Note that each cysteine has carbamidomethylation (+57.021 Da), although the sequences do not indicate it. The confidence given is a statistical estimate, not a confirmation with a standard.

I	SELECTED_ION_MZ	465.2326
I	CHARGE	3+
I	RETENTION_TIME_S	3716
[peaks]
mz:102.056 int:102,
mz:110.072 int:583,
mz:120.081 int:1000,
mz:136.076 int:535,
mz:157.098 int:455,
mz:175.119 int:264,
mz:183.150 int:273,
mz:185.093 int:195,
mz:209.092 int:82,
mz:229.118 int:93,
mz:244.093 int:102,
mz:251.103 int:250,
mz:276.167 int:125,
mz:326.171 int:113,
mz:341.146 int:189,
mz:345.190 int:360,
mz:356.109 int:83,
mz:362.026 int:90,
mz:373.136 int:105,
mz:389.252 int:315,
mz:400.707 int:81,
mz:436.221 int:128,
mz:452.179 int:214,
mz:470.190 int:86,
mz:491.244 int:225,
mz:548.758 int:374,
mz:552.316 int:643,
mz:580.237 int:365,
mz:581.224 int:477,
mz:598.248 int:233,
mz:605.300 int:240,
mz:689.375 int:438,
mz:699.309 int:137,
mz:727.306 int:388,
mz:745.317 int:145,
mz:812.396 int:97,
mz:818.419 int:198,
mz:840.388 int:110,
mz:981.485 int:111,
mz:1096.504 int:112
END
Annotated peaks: 175.119 y1 +R, 276.167 y2 +T, 389.252 y3 +L, 552.316 y4 +Y, 689.375 y5 +H, 345.190 y5++, 818.419 y6 +E, 981.485 y7 +Y, 491.244 y7++, 1096.504 y8 +D, 548.758 y8++, 605.300 y9++ +L, 436.221 y10+++ +P, 185.093 b2 +SP, 400.707 y6-H2O++, 157.098 a2, 229.118 int. LD, 326.171 int. PLD, 102.056 imm(E), 110.072 imm(H), 136.076 imm(Y)
Best match: SPLDYEHYLTR (prob. 90%)
Modified residues: none
Elemental formula: C63H92N16O20
Matched intensity: 56%
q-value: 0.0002
Precursor neutral mass: 1392.676 Da
Residues the ladder does not order: none

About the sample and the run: Protease for the digest: trypsin. The mass spectrometer used was Q Exactive HF, with HCD as the fragmentation method.